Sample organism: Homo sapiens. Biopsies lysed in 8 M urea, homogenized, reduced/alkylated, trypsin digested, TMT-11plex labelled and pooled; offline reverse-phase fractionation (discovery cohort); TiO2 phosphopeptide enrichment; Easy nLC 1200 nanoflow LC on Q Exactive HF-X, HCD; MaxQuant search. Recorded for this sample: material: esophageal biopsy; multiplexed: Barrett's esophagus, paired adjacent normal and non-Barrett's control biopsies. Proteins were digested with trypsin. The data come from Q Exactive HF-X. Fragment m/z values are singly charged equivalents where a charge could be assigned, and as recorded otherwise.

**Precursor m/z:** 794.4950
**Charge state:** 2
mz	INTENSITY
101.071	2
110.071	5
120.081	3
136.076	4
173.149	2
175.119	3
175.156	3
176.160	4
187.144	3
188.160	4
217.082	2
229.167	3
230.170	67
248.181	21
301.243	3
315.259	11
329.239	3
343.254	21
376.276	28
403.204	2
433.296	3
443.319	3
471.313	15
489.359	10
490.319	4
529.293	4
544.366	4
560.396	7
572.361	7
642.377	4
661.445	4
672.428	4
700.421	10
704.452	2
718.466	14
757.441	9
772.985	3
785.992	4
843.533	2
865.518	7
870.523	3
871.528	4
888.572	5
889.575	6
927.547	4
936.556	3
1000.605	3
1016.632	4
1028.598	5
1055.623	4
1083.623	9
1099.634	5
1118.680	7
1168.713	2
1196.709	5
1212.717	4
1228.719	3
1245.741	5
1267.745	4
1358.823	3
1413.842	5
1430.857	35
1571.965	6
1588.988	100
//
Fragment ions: {"y1 +K(+229.16)": 376.276, "y2 +L": 489.359, "y3 +A": 560.396, "y4 +T": 661.445, "y5 +G": 718.466, "y7 +GL": 888.572, "y8 +Q": 1016.632, "y10 +QT": 1245.741, "b1 +(+229.16)-L": 343.254, "b2 +Q": 471.313, "b3 +T": 572.361, "b4 +Q": 700.421, "b5 +G": 757.441, "b6 +L": 870.523, "b7 +G": 927.547, "b8 +T": 1028.598, "b9 +A": 1099.634, "b10 +L": 1212.717, "y10-NH3": 1228.719, "a1": 315.259, "a2": 443.319, "a3": 544.366, "a4": 672.428, "a8": 1000.605, "Q immonium": 101.071, "intact tag": 230.170}
Match: (+229.16)-LQTQGLGTALK(+229.16)
Estimated confidence: secure
Lower-ranked matches: none found
Modifications: a TMT 6/10/11-plex tag on the N-terminus and a TMT 6/10/11-plex tag on K11 | Monoisotopic mass: 1586.9761 Da | Cleavages seen: 10 of 10 | Order taken from the database: none